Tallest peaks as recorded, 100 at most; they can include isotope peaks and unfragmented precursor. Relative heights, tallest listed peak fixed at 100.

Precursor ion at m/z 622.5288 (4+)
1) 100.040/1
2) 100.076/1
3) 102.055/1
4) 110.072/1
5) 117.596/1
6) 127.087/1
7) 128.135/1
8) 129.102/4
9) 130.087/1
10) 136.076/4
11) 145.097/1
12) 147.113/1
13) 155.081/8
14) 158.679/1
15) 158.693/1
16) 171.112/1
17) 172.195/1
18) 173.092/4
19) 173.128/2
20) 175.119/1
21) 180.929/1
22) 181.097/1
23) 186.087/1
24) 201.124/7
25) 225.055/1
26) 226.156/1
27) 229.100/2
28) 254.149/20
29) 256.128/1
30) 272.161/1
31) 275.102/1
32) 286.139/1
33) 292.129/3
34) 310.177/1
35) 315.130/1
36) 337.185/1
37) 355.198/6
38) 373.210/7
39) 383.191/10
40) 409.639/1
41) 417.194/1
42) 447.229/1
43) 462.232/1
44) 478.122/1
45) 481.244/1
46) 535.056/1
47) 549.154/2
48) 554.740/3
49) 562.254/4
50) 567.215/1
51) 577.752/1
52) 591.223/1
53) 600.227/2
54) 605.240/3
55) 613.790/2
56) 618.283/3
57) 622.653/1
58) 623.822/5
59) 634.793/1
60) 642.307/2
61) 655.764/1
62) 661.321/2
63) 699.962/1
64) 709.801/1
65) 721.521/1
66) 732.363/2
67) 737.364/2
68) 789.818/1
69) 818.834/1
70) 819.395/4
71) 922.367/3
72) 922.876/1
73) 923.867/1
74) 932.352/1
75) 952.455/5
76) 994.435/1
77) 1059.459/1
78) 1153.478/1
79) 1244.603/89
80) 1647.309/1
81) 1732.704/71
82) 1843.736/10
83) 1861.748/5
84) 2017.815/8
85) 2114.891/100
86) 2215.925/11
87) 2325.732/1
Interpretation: ATVTPGVEPGC[+57.0215]AGHC[+57.0215]STYGHLC[+57.0215]R [90%]
Modifications: carbamidomethylation on C11, carbamidomethylation on C15 and carbamidomethylation on C22
Molecular formula: C102H159N33O34S3
Monoisotopic mass: 2486.0889 Da
Backbone bonds with an ion: 11 of 22
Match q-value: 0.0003
Order taken from the database: A1-T2, G6-V7, P9-G10, A12-H14, C15-Y18, G19-C22
Marked peaks: 102.06 -> imm. E; 110.07 -> imm. H; 136.08 -> imm. Y; 145.10 -> a2; 155.08 -> b2-H2O; 173.09 -> b2; 173.13 -> int TV-CO; 175.12 -> y1; 201.12 -> int TV; 254.15 -> b3-H2O; 256.13 -> int TPG; 272.16 -> b3; 286.14 -> int GVE; 355.20 -> b4-H2O; 373.21 -> b4; 383.19 -> int PGVE; 554.74 -> y20^4; 618.28 -> p-NH3^4; 642.31 -> y5; 709.80 -> y12^2; 789.82 -> y13^2; 922.37 -> y16-H2O^2; 922.88 -> y16-H2O^2 13C; 1153.48 -> y9; 1732.70 -> y15; 1843.74 -> y16-H2O; 1861.75 -> y16; 2017.82 -> y18; 2114.89 -> y19; 2215.93 -> y20

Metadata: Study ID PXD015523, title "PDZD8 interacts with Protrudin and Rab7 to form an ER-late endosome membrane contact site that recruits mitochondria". The sample is from Homo sapiens. Conditions of this sample: strain: HCT116; material: cells; treatment: DSP crosslinking; extract: immunoprecipitation, on-bead tryptic digest. Cleavage enzyme: trypsin. The instrument used was Q Exactive Plus. Processing: isotope clusters collapsed and converted to charge 1; other peaks left as measured.